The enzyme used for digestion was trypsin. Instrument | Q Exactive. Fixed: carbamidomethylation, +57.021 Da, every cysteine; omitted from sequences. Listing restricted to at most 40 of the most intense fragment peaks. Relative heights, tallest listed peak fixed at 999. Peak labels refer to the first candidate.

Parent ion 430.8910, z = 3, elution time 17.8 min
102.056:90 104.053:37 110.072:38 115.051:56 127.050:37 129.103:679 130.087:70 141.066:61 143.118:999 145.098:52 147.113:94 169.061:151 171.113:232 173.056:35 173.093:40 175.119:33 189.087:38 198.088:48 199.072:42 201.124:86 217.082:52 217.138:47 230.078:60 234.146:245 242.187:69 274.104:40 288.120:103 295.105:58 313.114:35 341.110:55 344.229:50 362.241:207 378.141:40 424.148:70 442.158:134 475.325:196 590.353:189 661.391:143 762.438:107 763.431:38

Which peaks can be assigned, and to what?
147.113: y1+
234.146: y2+
362.241: y3+
475.325: y4+
590.353: y5+
661.391: y6+
762.438: y7+
171.113: b2+
129.103: y1-H2O+
130.087: y1-NH3+
344.229: y3-H2O+
143.118: a2+
115.051: int GG
145.098: int TA-CO
173.056: int GD
173.093: int TA
189.087: int DT-CO
199.072: int DT-H2O
217.082: int DT
230.078: int GGD
242.187: int IK
274.104: int GDT
288.120: int DTA
102.056: Imm-E

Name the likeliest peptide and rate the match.
AVEGGDTADIKSK - 0.99

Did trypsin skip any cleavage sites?
1 altogether: after K11.